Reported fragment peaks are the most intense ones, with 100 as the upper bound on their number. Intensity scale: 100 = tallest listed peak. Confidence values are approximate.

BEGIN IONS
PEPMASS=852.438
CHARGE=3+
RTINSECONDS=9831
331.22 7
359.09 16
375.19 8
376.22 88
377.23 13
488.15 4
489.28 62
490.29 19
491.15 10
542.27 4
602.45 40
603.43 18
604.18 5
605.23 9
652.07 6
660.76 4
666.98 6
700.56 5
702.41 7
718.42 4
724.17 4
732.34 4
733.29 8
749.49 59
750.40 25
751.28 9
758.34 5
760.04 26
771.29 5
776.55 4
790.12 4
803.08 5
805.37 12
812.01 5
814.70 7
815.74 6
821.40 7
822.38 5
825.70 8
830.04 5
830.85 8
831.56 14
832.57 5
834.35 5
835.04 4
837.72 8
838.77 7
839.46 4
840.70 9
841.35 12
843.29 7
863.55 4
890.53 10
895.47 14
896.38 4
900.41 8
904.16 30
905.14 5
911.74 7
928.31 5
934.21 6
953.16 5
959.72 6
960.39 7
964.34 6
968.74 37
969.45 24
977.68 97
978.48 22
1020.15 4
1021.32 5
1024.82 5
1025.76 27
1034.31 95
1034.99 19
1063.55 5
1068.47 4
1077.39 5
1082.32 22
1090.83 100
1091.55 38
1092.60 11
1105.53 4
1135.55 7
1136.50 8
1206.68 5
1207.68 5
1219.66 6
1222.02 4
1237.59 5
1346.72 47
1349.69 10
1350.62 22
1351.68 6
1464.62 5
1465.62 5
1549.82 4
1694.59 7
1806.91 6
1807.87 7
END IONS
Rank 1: MDEMATTQISK(+229.16)DELDELK(+229.16)
ID confidence: 0.60
Lower-ranked matches: (+229.16)-YWNYSHSAPQDDLM(+15.99)LIK(+229.16) (prob. 0.15)
More than one sequence is compatible with the scan.
Marked peaks (top candidate):
1090.83: y15++ or b17++
1034.31: b16++
376.22: y1 or b3
489.28: y2
969.45: b15++
490.29: y2 M+1
890.53: b8-H2O
733.29: y4 or b11++
1465.62: b11
1021.32: b9

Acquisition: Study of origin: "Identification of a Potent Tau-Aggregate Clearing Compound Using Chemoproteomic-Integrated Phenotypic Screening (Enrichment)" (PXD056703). The origin of the sample is Homo sapiens. Live SH-SY5Y cells treated with probe (5 µM) ± competitor (25 µM) 30 min; lysis, CuAAC click to biotin-azide, MeOH/CHCl3 precipitation, reduction/alkylation, streptavidin enrichment, on-bead trypsin digestion, TMT labelling, fractionation; Orbitrap Fusion Lumos. Experimental condition: strain: SH-SY5Y; material: cell lysate; extract: streptavidin enrichment of probe-labelled proteins. Protease: trypsin. Tandem mass spectra were obtained on Orbitrap Fusion Lumos by means of CID fragmentation. MS2 resolution: low (0.5 m/z tolerance).